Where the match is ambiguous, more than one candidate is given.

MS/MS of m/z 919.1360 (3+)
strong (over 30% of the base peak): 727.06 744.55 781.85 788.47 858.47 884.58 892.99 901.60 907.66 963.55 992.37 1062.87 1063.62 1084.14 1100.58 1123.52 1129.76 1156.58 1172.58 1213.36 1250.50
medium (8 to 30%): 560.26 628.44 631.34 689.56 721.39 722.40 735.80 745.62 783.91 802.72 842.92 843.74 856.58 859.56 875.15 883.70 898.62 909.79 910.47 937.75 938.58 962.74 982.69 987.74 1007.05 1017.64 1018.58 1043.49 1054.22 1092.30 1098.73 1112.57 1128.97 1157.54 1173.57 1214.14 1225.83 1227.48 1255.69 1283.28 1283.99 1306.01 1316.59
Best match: VAEC[Carbamidomethyl]LSQSPAIVQSLNSLNLADNPSK
Assignment confidence: good
Alternatives: -
PTMs: carbamidomethylation on C4
Intensity explained: 30%
Order not fixed by the main ion series: V1-L5, S6-Q7, S8-A10, Q13-S14, N16-L18, D22-N23, P24-K26
Identified fragments:
ion	m/z
y5	560.26
y6	631.34
b14-H2O(2+)	727.06
b14(2+)	735.80
y7	744.55
b7	788.47
y8	858.47
y8 13C	859.56
b10	1043.49
b20-H2O(2+)	1054.22
b20(2+)	1062.87
y21(2+)	1092.30
b21(2+)	1098.73
b11	1156.58
b11 13C	1157.54
y11	1172.58
y11 13C	1173.57
b23(2+)	1213.36
b12	1255.69

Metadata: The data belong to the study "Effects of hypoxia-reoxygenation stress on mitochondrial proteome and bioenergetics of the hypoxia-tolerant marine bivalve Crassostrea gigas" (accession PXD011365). This one is from Magallana gigas. Experimental condition: material: gill mitochondria; extract: phosphoprotein-enriched mitochondrial proteins. Enzyme: trypsin. The fragment scans are low resolution (about ±0.5 m/z).